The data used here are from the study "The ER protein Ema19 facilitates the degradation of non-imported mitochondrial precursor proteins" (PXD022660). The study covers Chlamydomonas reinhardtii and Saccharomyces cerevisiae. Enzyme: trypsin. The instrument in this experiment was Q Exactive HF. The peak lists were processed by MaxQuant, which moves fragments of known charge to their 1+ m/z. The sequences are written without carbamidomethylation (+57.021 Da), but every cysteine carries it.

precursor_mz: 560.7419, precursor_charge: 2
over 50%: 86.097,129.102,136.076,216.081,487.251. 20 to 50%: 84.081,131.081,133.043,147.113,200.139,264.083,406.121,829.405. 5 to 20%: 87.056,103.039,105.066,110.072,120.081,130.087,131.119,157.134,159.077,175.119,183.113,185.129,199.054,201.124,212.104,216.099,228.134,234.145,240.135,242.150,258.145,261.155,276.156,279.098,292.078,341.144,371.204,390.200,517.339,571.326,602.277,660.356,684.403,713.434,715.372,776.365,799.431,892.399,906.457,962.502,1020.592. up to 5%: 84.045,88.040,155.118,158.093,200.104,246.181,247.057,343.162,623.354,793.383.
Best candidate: CMNIDPNEK (confident)
Modifications: only the fixed ones
Chemical formula: C44H73N13O17S2
Intensity explained: 45%
Bond coverage: 7 of 8
Neutral mass: 1119.469 Da
Termini: one end was not made by the enzyme
Identified fragments:
| m/z | ion |
|---|---|
| 84.045 | E-H2O immonium |
| 84.081 | K-NH3 immonium |
| 86.097 | L/I immonium |
| 87.056 | N immonium |
| 88.040 | D immonium |
| 129.102 | y1-H2O |
| 130.087 | y1-NH3 |
| 133.043 | a1 |
| 147.113 | y1 |
| 258.145 | y2-H2O |
| 264.083 | a2 |
| 276.156 | y2 |
| 292.078 | b2 |
| 341.144 | PNE internal |
| 343.162 | NID internal |
| 390.200 | y3 |
| 406.121 | b3 |
| 487.251 | y4 |
| 602.277 | y5 |
| 829.405 | y7 |